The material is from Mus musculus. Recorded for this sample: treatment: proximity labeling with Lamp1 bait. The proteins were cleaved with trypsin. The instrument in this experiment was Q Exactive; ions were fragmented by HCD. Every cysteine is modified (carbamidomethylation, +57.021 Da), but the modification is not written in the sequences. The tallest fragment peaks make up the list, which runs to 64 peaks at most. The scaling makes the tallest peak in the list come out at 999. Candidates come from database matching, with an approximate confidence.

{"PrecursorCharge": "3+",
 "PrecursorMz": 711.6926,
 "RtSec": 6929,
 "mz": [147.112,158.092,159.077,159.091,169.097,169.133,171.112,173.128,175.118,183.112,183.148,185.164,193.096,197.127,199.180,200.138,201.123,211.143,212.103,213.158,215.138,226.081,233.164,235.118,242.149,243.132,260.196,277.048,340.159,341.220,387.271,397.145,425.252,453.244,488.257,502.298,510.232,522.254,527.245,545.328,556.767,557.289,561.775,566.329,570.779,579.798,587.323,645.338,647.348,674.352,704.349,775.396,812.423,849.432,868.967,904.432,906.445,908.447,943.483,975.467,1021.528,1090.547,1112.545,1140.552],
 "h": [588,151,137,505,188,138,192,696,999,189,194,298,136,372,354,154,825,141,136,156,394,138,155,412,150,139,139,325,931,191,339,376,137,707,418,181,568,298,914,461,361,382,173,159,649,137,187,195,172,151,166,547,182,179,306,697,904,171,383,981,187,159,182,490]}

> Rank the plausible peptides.
DGSHLIIDGLHAEASDDLVR
Reliability: 99%

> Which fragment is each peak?
158.092 y(1)-17 | 175.118 y(1) | 387.271 y(3) | 397.145 b(4) | 502.298 y(4) | 510.232 b(5) | 556.767 y(10)^2+ | 579.798 b(11)^2+ | 704.349 y(6) | 775.396 y(7) | 812.423 y(15)^2+ | 868.967 y(16)^2+ | 904.432 y(8) | 908.447 b(9) | 975.467 y(9) | 1021.528 b(10) | 1112.545 y(10)

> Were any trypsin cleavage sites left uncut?
No missed sites.

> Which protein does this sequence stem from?
Mitochondrial intermediate peptidase (Mipep, A6H611), residues 243 to 262.

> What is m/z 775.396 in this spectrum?
m/z 775.396 is y(7): the last 7 residues (ASDDLVR), charge 1+.